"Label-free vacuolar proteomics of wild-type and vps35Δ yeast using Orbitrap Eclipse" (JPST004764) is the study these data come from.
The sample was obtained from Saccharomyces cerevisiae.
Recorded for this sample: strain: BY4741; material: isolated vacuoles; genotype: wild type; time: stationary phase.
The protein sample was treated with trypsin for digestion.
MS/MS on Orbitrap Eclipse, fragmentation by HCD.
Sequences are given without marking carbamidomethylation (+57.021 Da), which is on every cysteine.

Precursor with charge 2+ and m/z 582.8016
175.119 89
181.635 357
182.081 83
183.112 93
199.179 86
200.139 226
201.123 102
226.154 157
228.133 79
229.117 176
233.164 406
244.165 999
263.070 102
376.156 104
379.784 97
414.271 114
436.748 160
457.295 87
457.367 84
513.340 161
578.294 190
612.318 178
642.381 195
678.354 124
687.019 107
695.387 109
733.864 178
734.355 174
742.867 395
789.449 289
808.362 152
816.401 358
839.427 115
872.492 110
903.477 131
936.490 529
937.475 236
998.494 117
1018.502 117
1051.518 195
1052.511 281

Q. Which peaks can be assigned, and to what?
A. a2 (201.123) | y2-18 (226.154) | b2 (229.117) | y2 (244.165) | b3 (376.156) | y4 (414.271) | y5 (513.340) | y6 (642.381) | y7 (789.449) | b7 (808.362) | y8-64 (872.492) | y8 (936.490) | b9 (1018.502) | y9 (1051.518)

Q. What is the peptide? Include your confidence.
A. LDM[Oxidation]FEVGIPK
P(correct): 99%

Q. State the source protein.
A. Guanine nucleotide exchange factor SRM1 (SRM1, P21827), residues 357 to 366.